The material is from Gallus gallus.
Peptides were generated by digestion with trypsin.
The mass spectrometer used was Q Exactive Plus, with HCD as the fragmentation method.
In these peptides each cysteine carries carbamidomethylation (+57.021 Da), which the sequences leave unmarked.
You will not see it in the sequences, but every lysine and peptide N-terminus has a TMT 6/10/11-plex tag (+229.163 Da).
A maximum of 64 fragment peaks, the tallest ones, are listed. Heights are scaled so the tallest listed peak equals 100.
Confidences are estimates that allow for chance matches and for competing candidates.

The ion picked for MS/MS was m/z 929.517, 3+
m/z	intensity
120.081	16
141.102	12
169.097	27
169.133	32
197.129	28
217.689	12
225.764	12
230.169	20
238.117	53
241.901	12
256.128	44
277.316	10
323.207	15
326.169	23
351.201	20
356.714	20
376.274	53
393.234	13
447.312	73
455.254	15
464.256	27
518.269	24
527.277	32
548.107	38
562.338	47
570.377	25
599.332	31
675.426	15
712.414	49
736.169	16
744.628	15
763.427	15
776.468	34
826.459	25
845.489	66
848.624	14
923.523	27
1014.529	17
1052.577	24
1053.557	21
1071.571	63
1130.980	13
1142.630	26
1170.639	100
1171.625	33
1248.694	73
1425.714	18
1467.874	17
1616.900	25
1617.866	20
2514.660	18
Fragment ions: Imm-F 120.08 | PA-CO internal 141.10 | PA internal 169.10 | VP-CO internal 169.13 | VP internal 197.13 | cleaved tag 230.17 | PAS-H2O internal 238.12 | PAS internal 256.13 | PVE internal 326.17 | y1 376.27 | y2 447.31 | y7-NH3^2 518.27 | y3 562.34 | b5 599.33 | y4 675.43 | b6 712.41 | y5 776.47 | b7 826.46 | y6 923.52 | b9 1014.53 | y7 1052.58 | b10-H2O 1053.56 | b10 1071.57 | a11 1142.63 | b11 1170.64 | y21^2 1171.63 | y9 1248.69 | y13 1616.90 | b16-H2O 1617.87
Peptide call: ASGPGLNTSGVPASLPVEFTIDAK
Match confidence: firm
Mods: only the fixed ones
Chemical formula: C119[13C]8H206N28[15N]2O39
Calculated monoisotopic mass: 2785.5268 Da
Matched intensity: 70%
Observed mass: 2785.529 Da